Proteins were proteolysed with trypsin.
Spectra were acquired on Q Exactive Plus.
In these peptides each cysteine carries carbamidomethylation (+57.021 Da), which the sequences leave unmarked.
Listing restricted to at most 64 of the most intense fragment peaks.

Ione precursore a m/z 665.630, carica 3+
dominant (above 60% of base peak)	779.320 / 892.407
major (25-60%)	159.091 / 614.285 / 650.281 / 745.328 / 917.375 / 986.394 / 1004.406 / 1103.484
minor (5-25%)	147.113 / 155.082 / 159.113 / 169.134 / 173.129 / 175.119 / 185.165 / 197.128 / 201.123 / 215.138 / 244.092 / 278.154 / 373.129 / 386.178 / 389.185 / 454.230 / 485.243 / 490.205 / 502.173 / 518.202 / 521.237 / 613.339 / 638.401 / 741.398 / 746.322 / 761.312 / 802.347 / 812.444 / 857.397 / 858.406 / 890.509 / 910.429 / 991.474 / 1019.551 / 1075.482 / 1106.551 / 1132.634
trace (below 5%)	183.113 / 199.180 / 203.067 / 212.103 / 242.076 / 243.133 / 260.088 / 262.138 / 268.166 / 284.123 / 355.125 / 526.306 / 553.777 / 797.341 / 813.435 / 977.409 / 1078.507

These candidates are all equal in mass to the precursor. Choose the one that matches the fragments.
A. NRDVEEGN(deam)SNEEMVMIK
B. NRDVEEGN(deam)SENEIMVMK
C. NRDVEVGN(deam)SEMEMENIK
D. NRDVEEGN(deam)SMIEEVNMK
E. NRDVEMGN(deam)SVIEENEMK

Candidate E, NRDVEMGN(deam)SVIEENEMK. Counting the matched b and y ions gives 4 for A, 5 for B, 4 for C, 6 for D and 16 for E.

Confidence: 0.99
Ions assigned: 892.41 -> y(7); 779.32 -> y(6); 614.29 -> b(5); 1004.41 -> b(9); 986.39 -> b(9)-H2O; 917.38 -> b(8); 1103.48 -> b(10); 650.28 -> y(5); 745.33 -> b(6); 147.11 -> y(1); 521.24 -> y(4); 802.35 -> b(7); 278.15 -> y(2); 1075.48 -> a(10); 761.31 -> y(6)-H2O; 991.47 -> y(8); 215.14 -> internal-IE-CO; 244.09 -> internal-EN; 502.17 -> internal-EENE; 485.24 -> b(4); 389.19 -> y(3)-H2O; 386.18 -> b(3); 243.13 -> internal-IE; 260.09 -> internal-GN(deam)S; 1078.51 -> y(9); 242.08 -> internal-GN(deam)S-H2O; 203.07 -> internal-N(deam)S